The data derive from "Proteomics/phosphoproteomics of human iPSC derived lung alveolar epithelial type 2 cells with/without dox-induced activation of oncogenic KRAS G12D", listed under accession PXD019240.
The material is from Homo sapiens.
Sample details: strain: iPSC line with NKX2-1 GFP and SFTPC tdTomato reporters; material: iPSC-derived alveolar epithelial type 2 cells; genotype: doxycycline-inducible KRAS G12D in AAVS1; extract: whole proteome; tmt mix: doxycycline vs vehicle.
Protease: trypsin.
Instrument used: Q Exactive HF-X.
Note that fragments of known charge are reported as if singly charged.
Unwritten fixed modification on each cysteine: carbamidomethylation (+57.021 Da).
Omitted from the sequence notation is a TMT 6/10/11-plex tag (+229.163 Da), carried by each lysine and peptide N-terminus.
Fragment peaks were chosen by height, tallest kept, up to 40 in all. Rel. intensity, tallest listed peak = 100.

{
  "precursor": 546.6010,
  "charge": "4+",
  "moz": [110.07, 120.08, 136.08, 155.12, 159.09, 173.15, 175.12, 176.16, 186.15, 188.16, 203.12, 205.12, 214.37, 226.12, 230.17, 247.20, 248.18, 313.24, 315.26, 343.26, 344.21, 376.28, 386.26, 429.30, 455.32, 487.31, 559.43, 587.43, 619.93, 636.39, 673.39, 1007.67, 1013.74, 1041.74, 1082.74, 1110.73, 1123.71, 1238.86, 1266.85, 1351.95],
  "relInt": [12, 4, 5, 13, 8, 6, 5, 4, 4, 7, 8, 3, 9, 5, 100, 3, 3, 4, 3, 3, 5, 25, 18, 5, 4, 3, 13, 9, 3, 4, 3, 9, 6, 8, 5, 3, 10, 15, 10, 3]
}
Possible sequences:
1. KPKPQINQWK | 0.90
Modifications: only the fixed ones
Formula: C91[13C]16H175N21[15N]4O22
Explained intensity: 53%
Order taken from the database: P2-K3, P4-Q5, I6-W9
Assignments:
159.09 → immonium W
230.17 → cleaved tag
376.28 → y1
559.43 → a1
587.43 → b1
673.39 → y3-NH3
1013.74 → a3
1041.74 → b3
1238.86 → a5
1266.85 → b5